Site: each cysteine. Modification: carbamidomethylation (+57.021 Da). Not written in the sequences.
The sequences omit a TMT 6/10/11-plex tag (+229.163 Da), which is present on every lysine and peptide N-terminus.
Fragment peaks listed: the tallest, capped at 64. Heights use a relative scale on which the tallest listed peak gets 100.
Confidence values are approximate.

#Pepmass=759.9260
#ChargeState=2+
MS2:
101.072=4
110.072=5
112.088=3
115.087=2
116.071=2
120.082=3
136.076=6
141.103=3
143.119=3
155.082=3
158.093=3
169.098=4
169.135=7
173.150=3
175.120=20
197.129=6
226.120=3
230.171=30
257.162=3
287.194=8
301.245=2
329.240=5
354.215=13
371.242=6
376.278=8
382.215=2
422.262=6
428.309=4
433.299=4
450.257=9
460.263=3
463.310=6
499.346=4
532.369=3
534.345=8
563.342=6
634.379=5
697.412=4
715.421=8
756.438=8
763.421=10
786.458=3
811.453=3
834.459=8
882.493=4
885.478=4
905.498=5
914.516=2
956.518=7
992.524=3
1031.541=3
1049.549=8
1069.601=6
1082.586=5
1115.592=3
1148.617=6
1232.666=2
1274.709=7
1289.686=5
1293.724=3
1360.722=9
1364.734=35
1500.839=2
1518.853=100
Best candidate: GYLAEAASGVPVR, firm, 99%
Modified residues: only the fixed ones
Mass error: -2.0 ppm
Backbone bonds with an ion: 11 of 12
Measured neutral mass: 1517.837 Da
Stretches of unproven order: P11-V12
Marked peaks: 1518.853 parent, 230.171 cleaved tag, 175.120 y1, 354.215 y3-NH3, 763.421 b5, 450.257 b2, 756.438 y8, 834.459 b6, 287.194 b1, 1049.549 b9, 956.518 y10, 136.076 immonium Y, 1148.617 b10, 422.262 a2, 371.242 y3, 563.342 b3, 1069.601 y11, 905.498 b7, 634.379 b4, 885.478 y9, 257.162 y2-NH3, 992.524 b8, 158.093 y1-NH3, 1031.541 b9-H2O, 112.088 immonium R-NH3, 1232.666 y12

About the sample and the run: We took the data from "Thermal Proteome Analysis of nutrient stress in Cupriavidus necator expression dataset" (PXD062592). This sample is of Cupriavidus necator H16 origin. Digested with trypsin. MS used: Q Exactive. Where isotope peaks gave a fragment's charge, it was converted to its singly charged m/z.